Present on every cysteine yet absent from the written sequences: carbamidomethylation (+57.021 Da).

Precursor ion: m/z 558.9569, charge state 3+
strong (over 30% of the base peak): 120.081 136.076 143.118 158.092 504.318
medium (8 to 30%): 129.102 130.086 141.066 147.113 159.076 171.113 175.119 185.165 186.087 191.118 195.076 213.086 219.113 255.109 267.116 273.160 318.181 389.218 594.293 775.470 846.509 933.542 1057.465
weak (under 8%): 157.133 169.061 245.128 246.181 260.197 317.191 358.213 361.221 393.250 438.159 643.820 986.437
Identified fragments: 175.119 (y1); 317.191 (y3); 594.293 (y11 2+); 643.820 (y12 2+); 171.113 (b2); 318.181 (b3); 389.218 (b4); 158.092 (y1-NH3); 1057.465 (y10-NH3); 143.118 (a2); 361.221 (a4); 191.118 (FA-CO internal); 219.113 (FA internal); 120.081 (immonium F)
Plausible peptides:
1. GLFAVIADDNGREAAR (probable, 90%)
Modifications: none
Mass error: +0.2 ppm
Share of listed intensity explained: 48%
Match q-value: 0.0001
Protein: Bifunctional DNA-directed RNA polymerase subunit beta-beta' (rpoBC, O25806)
Species: Helicobacter pylori
Neutral mass: 1673.849 Da
Likely interfering peptide: NASAGTIPFLK [z=2] - 147.113 (y1); 186.087 (b2); 260.197 (y2); 504.318 (y4); 775.470 (y7); 846.509 (y8); 933.542 (y9)

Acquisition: Sample details: organism: Helicobacter pylori. The protease used was trypsin.